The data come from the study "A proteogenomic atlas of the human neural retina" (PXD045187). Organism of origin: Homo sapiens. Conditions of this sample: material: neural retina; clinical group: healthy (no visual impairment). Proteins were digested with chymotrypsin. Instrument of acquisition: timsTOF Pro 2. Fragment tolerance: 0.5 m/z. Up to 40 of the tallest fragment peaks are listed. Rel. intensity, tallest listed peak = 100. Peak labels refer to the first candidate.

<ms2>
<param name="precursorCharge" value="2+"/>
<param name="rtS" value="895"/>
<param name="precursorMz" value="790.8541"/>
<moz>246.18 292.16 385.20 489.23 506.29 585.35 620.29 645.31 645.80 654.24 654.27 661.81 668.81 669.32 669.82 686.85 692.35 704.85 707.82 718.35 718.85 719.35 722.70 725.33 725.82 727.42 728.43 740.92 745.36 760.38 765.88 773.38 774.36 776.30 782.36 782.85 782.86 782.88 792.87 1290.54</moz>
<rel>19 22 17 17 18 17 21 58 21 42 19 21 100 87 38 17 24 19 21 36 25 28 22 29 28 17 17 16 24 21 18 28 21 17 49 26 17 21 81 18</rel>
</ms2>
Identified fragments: 292.16 [y2] | 645.31 [b11(2+)] | 654.24 [y5] | 725.33 [b12(2+)] | 727.42 [b6]
Best candidate: DVVRKEAESC[Carbamidomethyl]DC[Carbamidomethyl]L (fairly high, 90%)
Elemental formula: C62H105N19O25S2
Matched intensity: 15%
Bonds covered: 4 of 12